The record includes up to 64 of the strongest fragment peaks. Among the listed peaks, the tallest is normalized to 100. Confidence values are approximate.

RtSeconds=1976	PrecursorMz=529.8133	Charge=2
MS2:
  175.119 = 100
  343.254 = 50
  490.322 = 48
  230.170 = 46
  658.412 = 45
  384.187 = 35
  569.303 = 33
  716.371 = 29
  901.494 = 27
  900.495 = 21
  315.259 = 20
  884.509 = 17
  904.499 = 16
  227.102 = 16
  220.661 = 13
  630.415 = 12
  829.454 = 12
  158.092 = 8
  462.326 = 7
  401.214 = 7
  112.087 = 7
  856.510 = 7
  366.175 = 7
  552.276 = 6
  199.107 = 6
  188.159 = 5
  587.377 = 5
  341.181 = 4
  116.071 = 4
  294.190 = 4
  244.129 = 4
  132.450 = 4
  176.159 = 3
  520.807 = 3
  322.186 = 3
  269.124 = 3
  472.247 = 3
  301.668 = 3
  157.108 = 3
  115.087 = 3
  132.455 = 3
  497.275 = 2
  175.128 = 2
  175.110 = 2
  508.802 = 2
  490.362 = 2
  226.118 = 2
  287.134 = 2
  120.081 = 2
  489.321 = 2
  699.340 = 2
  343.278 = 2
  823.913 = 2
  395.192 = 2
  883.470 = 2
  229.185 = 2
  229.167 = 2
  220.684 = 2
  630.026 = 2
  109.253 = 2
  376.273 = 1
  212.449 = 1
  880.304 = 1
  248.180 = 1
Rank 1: [TMT6plex]-LFPAPER
Reliability: confident
Next best: nothing close
Monoisotopic mass: 1057.6123 Da
Explained intensity: 75%
Order taken from the database: P5-E6
Peak annotations:
y1 175.119
y3 401.214
y4 472.247
y5 569.303
y6 716.371
b1 343.254
b2 490.322
b3 587.377
b4 658.412
b6 884.509
y1-18 157.108
y1-17 158.092
y2-17 287.134
y3-17 384.187
y5-17 552.276
y6-17 699.340
a1 315.259
a2 462.326
a4 630.415
a6 856.510
prec-18(2+) 520.807
int. PE-28 199.107
int. PE 227.102
int. PAPE 395.192
R-17 immonium 112.087
F immonium 120.081
tag ion 230.170

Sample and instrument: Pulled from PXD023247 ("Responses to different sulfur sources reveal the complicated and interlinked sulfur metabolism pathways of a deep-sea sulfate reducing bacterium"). Sample origin: Oceanidesulfovibrio marinus. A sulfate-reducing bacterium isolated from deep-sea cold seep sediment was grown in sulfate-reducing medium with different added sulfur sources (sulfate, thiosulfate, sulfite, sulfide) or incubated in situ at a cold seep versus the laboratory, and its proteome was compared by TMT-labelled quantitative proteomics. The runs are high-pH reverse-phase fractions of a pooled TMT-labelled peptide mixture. Sample conditions: run type: fraction series; strain: CS1; material: cells. Digestion enzyme: trypsin. For these measurements the instrument was Q Exactive Plus and fragmentation was done by HCD.